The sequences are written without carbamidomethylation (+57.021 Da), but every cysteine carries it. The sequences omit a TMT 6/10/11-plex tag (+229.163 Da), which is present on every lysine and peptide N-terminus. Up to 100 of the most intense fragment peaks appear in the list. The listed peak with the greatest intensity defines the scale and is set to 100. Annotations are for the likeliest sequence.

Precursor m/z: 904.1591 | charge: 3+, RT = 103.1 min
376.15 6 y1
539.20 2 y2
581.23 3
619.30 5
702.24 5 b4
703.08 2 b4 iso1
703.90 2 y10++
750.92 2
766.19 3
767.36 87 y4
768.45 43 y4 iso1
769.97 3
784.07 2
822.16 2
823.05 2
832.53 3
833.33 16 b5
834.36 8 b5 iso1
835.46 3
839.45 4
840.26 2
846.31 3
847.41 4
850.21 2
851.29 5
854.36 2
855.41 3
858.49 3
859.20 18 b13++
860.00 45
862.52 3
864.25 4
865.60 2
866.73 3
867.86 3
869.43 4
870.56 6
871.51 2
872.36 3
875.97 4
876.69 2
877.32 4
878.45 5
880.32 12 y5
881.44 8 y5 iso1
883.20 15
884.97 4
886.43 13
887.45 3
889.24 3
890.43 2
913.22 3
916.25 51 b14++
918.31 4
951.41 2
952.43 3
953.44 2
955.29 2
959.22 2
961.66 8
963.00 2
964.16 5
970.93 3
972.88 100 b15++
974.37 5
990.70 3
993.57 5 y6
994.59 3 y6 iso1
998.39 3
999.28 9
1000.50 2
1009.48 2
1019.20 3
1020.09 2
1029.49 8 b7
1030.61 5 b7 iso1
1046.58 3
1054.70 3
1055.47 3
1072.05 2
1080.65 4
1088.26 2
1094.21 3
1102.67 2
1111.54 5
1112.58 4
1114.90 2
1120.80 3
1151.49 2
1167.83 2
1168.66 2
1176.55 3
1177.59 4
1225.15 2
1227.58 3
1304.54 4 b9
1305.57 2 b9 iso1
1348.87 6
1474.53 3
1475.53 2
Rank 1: ETEIMPVFQGLNELIPMYK - secure, 99%
PTMs: only the fixed ones; Theoretical neutral mass: 2709.4527 Da; Error: +1.0 ppm; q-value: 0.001; Observed mass: 2709.455 Da; Order not fixed by the main ion series: E1-I4, P6-V7, F8-Q9, G10-E13, P16-M17

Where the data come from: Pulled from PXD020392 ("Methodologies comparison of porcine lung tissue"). Sample from Sus scrofa domesticus. The sample: material: lung tissue; tmt mix: control and hydrogen sulfide inhalation lung samples; fraction: fraction 4. Enzyme used for proteolysis: trypsin. Data were collected with CID fragmentation on Orbitrap Fusion Lumos. Low-resolution MS/MS; allow 0.5 m/z on fragment masses.